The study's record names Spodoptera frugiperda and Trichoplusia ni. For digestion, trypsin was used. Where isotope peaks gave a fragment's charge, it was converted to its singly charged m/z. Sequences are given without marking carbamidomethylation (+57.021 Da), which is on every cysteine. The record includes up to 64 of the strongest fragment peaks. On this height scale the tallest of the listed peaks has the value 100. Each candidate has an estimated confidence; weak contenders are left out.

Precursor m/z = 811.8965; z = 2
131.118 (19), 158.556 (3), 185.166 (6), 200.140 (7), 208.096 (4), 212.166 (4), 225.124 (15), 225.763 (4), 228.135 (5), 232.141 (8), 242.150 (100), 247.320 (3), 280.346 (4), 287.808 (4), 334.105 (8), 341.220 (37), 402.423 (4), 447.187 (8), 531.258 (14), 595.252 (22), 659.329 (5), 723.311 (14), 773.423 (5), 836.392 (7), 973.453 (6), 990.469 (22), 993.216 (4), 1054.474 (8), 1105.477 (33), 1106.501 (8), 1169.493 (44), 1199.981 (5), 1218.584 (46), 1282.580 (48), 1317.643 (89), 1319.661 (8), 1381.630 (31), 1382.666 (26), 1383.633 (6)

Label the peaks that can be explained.
m/z 242.150: b2
m/z 1317.643: y11-CH4SO
m/z 1282.580: y10
m/z 1218.584: y10-CH4SO
m/z 1169.493: y9
m/z 341.220: b3
m/z 1381.630: y11
m/z 990.469: y8-CH4SO
m/z 595.252: y5
m/z 225.124: b2-NH3
m/z 531.258: y5-CH4SO
m/z 723.311: y6
m/z 232.141: y2
m/z 1054.474: y8
m/z 334.105: int(DW[Dioxidation])
m/z 447.187: int(LDW[Dioxidation])
m/z 200.140: int(QV-CO)
m/z 836.392: y7
m/z 228.135: int(QV)

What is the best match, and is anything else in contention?
IQVLDW[Dioxidation]LQSM[Oxidation]EGR - 0.90

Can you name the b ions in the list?
b2 and b3.